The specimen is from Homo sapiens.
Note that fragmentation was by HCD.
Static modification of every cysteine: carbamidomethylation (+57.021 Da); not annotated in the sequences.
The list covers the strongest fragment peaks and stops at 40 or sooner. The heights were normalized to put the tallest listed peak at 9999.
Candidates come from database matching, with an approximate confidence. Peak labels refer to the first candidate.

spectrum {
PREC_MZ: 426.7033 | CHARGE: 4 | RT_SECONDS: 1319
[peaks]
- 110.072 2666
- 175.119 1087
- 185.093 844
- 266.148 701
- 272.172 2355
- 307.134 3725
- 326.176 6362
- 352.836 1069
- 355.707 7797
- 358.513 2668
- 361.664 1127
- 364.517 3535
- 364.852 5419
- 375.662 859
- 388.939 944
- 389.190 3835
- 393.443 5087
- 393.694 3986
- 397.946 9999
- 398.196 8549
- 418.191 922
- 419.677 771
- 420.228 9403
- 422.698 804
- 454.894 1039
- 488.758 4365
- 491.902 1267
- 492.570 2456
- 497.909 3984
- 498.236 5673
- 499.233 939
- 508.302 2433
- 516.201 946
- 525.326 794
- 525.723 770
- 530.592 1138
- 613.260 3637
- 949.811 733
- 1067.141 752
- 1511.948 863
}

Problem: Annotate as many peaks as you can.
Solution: imm H at 110.07, y1 at 175.12, a2 at 185.09, y2 at 272.17, b5^2+ at 307.13, y8^3+ at 326.18, y6^2+ at 355.71, y9^3+ at 364.52, y13^4+ at 397.95, y13^4+ isotope at 398.20, y7^2+ at 420.23, y11^3+ at 454.89, y8^2+ at 488.76, y12^3+ at 497.91, b4 at 498.24, y4-17 at 508.30, y4 at 525.33, b5 at 613.26

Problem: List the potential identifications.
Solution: DPERDDHEGQPRPR (secure)